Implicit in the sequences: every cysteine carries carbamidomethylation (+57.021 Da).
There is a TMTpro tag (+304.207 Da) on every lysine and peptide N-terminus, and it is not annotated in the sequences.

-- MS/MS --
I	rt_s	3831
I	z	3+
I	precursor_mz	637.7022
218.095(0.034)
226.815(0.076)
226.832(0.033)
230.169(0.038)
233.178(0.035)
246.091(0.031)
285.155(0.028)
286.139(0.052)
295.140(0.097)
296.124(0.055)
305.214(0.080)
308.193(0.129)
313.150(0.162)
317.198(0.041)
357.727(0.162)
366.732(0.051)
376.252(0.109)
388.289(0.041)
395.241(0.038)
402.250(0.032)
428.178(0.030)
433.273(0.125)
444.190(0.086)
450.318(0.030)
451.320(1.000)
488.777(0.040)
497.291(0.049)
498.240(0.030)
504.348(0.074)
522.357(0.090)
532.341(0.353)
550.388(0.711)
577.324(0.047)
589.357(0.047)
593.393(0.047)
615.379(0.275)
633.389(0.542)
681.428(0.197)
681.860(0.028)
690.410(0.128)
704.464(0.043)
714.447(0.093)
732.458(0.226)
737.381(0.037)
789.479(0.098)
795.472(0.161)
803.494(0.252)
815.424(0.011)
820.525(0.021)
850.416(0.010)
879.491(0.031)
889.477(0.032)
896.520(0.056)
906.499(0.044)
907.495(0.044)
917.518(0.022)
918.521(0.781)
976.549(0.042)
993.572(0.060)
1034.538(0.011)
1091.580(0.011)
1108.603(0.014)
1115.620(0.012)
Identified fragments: 451.320 = y1, 550.388 = y2, 681.428 = y3, 795.472 = y4, 896.520 = y5, 993.572 = y6, 497.291 = y6^2+, 1108.603 = y7, 376.252 = b1, 433.273 = b2, 532.341 = b3, 633.389 = b4, 732.458 = b5, 803.494 = b6, 918.521 = b7, 879.491 = y5-NH3, 976.549 = y6-NH3, 488.777 = y6-NH3^2+, 1091.580 = y7-NH3, 681.860 = y10-NH3^2+, 615.379 = b4-H2O, 714.447 = b5-H2O, 504.348 = a3, 704.464 = a5, 218.095 = internal NM-CO, 246.091 = internal NM, 286.139 = internal VAD, 295.140 = internal PTN-H2O, 313.150 = internal PTN, 428.178 = internal DPTN, 444.190 = internal PTNM, 305.214 = tag ion
Best match: AGVTVADPTNMVK
Estimated probability: 99%
Molecular formula: C71[13C]14H145N17[15N]4O25S
Monoisotopic mass: 1910.0792 Da
Intensity explained: 79%
Bonds covered: 12 of 12
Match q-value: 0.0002
Protein match: Acriflavin resistance protein (acrD, Q6MP63)
Protein positions: 249-261
Precursor neutral mass: 1910.085 Da
Order taken from the database: none

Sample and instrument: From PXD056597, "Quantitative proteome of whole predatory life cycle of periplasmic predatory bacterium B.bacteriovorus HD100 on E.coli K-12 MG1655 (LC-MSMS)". Derived from Bdellovibrio bacteriovorus HD100. The sample: strain: HD100 and K-12 MG1655; material: cell pellet; genotype: wild type; medium: Ca/HEPES buffer. The enzyme used for digestion was trypsin. Spectrometer: Orbitrap Fusion Lumos.